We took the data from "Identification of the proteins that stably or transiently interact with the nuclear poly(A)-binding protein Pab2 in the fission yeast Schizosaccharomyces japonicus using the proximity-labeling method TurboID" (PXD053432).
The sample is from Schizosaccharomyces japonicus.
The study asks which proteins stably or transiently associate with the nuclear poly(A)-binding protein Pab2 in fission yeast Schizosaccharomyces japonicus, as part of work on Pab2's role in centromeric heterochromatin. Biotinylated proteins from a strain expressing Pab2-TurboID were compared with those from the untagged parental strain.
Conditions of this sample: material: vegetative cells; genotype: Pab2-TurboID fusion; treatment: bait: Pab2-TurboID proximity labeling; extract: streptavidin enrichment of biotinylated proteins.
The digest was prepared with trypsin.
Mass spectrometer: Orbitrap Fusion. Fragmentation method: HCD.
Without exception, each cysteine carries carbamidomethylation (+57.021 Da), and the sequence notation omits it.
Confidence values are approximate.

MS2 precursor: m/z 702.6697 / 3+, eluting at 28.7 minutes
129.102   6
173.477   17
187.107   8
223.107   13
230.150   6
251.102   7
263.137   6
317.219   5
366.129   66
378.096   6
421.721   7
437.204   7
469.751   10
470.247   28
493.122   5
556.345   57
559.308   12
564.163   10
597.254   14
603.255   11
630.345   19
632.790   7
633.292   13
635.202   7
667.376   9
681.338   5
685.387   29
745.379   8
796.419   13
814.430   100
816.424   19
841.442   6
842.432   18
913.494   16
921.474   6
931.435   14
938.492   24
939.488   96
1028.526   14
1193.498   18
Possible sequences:
* TKTDLAADDM[Oxidation]DVEEPAAAVK [99%]
Chemical formula: C87H144N22O36S
Precursor mass error: +1.8 ppm
Matched intensity: 47%
Cleavages seen: 10 of 19
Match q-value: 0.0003
Order taken from the database: T1-K2, T3-L5, A7-D9, P15-A17, A18-K20
Annotated peaks: 317.219 -> y(3), 556.345 -> y(6), 685.387 -> y(7), 814.430 -> y(8), 913.494 -> y(9), 1028.526 -> y(10), 230.150 -> b(2), 559.308 -> b(5), 630.345 -> b(6), 931.435 -> b(9), 1193.498 -> b(11), 597.254 -> b(11) 2+, 129.102 -> y(1)-H2O, 667.376 -> y(7)-H2O, 796.419 -> y(8)-H2O, 681.338 -> precursor-CH4SO 3+, 378.096 -> DDM[Oxidation] internal, 493.122 -> DDM[Oxidation]D internal